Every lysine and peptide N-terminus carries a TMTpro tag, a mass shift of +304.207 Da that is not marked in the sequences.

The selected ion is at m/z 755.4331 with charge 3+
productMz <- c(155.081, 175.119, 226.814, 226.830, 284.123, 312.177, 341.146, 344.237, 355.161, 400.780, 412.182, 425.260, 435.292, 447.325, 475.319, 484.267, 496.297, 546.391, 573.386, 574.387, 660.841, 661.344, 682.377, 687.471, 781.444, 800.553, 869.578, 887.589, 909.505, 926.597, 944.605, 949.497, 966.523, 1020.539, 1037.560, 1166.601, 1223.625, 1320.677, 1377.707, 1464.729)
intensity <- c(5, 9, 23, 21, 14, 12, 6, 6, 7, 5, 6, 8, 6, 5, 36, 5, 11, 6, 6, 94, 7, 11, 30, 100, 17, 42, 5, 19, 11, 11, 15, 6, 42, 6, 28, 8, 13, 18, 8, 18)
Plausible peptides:
#1 GLVLLSGPGEAGQVWALHR | 99%
Calculated mass: 2263.2762 Da
Precursor error: +0.6 ppm
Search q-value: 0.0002
Order not fixed by the main ion series: G1-L2
Peak labels: GP internal at 155.081, y1 at 175.119, PGE internal at 284.123, y2 at 312.177, GPGE internal at 341.146, PGEA internal at 355.161, PGEAG internal at 412.182, y3 at 425.260, a2 at 447.325, b2 at 475.319, y4 at 496.297, a3 at 546.391, b3 at 574.387, y12²⁺ at 660.841, y12²⁺ M+1 at 661.344, y5 at 682.377, b4 at 687.471, y6 at 781.444, b5 at 800.553, b6-H2O at 869.578, b6 at 887.589, y7 at 909.505, b7-H2O at 926.597, b7 at 944.605, y8-NH3 at 949.497, y8 at 966.523, y9-NH3 at 1020.539, y9 at 1037.560, y10 at 1166.601, y11 at 1223.625, y12 at 1320.677, y13 at 1377.707, y14 at 1464.729

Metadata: Organism of origin: Bdellovibrio bacteriovorus HD100. Conditions of this sample: strain: HD100 and K-12 MG1655; material: cell pellet; genotype: wild type; medium: Ca/HEPES buffer. The digestion used trypsin. Instrument | Orbitrap Fusion Lumos.